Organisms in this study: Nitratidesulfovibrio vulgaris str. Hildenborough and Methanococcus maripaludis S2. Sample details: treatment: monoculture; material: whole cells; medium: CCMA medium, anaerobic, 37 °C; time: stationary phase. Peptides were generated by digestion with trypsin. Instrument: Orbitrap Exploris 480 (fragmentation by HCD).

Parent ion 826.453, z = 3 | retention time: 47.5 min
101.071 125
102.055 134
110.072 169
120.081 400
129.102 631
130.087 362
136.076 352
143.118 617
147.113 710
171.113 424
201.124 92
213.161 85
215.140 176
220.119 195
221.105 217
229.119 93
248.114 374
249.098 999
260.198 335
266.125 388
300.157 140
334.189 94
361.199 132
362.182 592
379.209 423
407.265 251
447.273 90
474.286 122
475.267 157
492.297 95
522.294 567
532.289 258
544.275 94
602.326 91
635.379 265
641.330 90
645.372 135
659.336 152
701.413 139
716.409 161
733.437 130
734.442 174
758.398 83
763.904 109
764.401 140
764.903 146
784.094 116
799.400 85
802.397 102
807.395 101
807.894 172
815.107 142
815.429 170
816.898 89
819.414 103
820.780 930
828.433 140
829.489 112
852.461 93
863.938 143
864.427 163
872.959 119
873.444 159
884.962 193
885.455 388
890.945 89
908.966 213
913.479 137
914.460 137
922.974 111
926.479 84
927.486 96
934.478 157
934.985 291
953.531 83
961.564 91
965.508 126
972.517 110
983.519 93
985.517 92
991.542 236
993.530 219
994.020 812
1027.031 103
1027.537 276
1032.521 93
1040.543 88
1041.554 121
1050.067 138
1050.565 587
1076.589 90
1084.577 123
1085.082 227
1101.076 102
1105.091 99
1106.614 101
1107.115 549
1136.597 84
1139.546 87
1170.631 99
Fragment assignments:
  147.113 y(1)
  260.198 y(2)
  407.265 y(3)
  522.294 y(4)
  635.379 y(5)
  734.442 y(6)
  961.564 y(8)
  872.959 y(15)^2+
  993.530 y(18)^2+
  1050.067 y(19)^2+
  1106.614 y(20)^2+
  266.125 b(2)
  379.209 b(3)
  492.297 b(4)
  733.437 b(7)
  129.102 y(1)-18
  130.087 y(1)-17
  864.427 y(15)-17^2+
  1041.554 y(19)-17^2+
  248.114 b(2)-18
  249.098 b(2)-17
  361.199 b(3)-18
  362.182 b(3)-17
  474.286 b(4)-18
  475.267 b(4)-17
  532.289 b(5)-17
  645.372 b(6)-17
  716.409 b(7)-17
  807.395 b(15)-17^2+
  863.938 b(16)-17^2+
  913.479 b(17)-17^2+
  1027.031 b(19)-18^2+
  1027.537 b(19)-17^2+
  101.071 a(1)
  820.780 precursor-17^3+
  143.118 int(LG-28)
  171.113 int(LG)
  201.124 int(ID-28)
  213.161 int(LV)
  229.119 int(ID)
  110.072 immonium H
  120.081 immonium F
  136.076 immonium Y
  807.894 b(15)-17^2+ 13C
Suggested sequence: QHLLGLAYQGLNADNLVIDFIK with a sodium ion in place of a proton (+21.982 Da); the site is not settled
Match probability: 0.90
Protein match: Methyl-coenzyme M reductase subunit beta (mcrB, Q6LWZ9) | Taxon: Methanococcus maripaludis | Precursor neutral mass: 2476.337 Da